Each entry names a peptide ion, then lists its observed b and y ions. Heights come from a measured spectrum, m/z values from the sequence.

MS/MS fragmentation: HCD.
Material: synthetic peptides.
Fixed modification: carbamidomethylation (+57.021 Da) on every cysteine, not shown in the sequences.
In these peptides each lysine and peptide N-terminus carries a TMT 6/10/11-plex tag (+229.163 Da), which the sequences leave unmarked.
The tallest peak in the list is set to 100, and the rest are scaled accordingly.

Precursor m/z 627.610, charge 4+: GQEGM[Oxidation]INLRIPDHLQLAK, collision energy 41
853.9459 (16%) [b13²⁺] 801.5396 (8%) [y5] 785.4164 (98%) [b12²⁺] 748.3497 (10%) [b5]
688.4555 (44%) [y4] 679.3766 (8%) [b10²⁺] 622.8346 (12%) [b9²⁺] 607.3277 (2%) [b14³⁺]
601.3143 (18%) [b4] 575.8427 (4%) [y8²⁺] 569.6331 (14%) [b13³⁺] 560.3969 (82%) [y3]
544.2928 (12%) [b3] 469.8029 (4%) [y6²⁺] 447.3128 (100%) [y2] 415.2502 (10%) [b2]
376.2757 (56%) [y1] 287.1917 (4%) [b1] 224.1601 (4%) [y2²⁺]

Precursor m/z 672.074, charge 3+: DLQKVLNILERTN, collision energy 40
1071.6157 (6%) [y9] 972.5472 (12%) [y8] 859.4632 (10%) [y7] 835.5117 (11%) [y12²⁺]
813.0056 (13%) [b10²⁺] 778.9697 (4%) [y11²⁺] 748.4843 (11%) [b9²⁺] 745.4203 (7%) [y6]
714.9404 (5%) [y10²⁺] 691.9422 (30%) [b8²⁺] 635.4002 (100%) [b7²⁺] 632.3362 (11%) [y5]
586.3398 (16%) [b3] 578.3787 (33%) [b6²⁺] 521.8367 (47%) [b5²⁺] 519.2521 (5%) [y4]
472.3025 (54%) [b4²⁺] 390.2096 (14%) [y3] 345.1971 (45%) [b1] 234.1084 (8%) [y2]
133.0608 (8%) [y1]

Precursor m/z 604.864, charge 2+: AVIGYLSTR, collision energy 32
1034.6084 (19%) [b8] 933.5607 (36%) [b7] 908.5200 (68%) [y8] 846.5287 (65%) [b6]
809.4516 (70%) [y7] 733.4446 (100%) [b5] 696.3675 (50%) [y6] 639.3461 (5%) [y5]
570.3813 (48%) [b4] 513.3598 (39%) [b3] 476.2827 (5%) [y4] 400.2757 (57%) [b2]
363.1987 (6%) [y3] 301.2073 (50%) [b1] 276.1666 (7%) [y2] 175.1190 (45%) [y1]

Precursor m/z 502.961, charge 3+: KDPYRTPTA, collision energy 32
805.4203 (29%) [y7] 481.7892 (1%) [b4²⁺] 351.7312 (100%) [b2²⁺] 294.2177 (2%) [b1²⁺]
288.1554 (2%) [y3]